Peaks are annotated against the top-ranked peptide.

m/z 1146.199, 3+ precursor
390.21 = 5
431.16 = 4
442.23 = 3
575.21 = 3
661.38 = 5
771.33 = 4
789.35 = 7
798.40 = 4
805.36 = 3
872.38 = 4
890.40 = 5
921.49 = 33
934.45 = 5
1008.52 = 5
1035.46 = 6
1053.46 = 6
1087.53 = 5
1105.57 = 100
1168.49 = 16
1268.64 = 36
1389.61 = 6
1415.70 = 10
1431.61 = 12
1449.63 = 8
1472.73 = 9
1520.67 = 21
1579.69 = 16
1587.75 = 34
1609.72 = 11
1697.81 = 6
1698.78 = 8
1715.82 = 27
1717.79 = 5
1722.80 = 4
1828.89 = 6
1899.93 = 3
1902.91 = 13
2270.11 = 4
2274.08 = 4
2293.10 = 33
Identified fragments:
* 390.21 = y3
* 442.23 = internal-PTTAA
* 575.21 = b6
* 789.35 = b8
* 872.38 = b9-H2O
* 890.40 = b9
* 921.49 = y8
* 1008.52 = y9
* 1035.46 = b10-H2O
* 1053.46 = b10
* 1105.57 = y10
* 1168.49 = b11
* 1268.64 = y11
* 1415.70 = y12
* 1449.63 = b14-H2O
* 1472.73 = y13
* 1520.67 = b15-H2O
* 1609.72 = b16
* 1697.81 = y15-NH3
* 1722.80 = b17
Best hit: EGEAGMTLTYDPTTAAIQNGFYPSPYSIATNR
Confidence in the match: fairly high
Modified residues: none
Bond coverage: 14 of 31
From protein: Isoform 2 of RNA-binding motif, single-stranded-interacting protein 1 (RBMS1, P29558-2)
Position in protein: 247-278

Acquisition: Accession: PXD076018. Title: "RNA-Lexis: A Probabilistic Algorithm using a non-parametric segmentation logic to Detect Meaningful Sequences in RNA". The sample was prepared from Homo sapiens. Digestion was done with trypsin. These spectra were measured on Orbitrap Exploris 480. The peak lists were processed by MaxQuant, which moves fragments of known charge to their 1+ m/z.